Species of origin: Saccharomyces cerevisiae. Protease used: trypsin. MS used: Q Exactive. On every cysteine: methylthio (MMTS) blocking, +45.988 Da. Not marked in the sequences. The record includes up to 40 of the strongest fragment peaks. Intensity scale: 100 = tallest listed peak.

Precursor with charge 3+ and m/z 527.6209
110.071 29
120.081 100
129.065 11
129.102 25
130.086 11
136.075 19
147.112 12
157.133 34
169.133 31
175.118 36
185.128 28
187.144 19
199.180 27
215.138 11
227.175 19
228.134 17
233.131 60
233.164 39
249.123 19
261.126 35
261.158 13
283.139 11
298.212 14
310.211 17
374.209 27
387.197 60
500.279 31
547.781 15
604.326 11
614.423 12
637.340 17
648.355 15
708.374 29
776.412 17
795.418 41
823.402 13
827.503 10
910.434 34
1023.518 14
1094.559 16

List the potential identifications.
#1 M[Oxidation]LLLALSDAHIPDR 0.99

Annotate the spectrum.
{"233.131": "a2", "387.197": "y3", "175.118": "y1", "261.126": "b2", "910.434": "y8", "157.133": "internal LA-28", "500.279": "y4", "110.071": "imm H", "708.374": "y6", "185.128": "internal LA", "199.180": "internal LL-28", "374.209": "b3", "227.175": "internal LL", "310.211": "b3-64", "637.340": "y5", "1094.559": "y10", "547.781": "y10^2", "298.212": "internal LLA", "1023.518": "y9", "823.402": "y7", "604.326": "y11^2"}

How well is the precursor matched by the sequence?
Referenced to the computed m/z of 527.6203, the error is +1.0 ppm.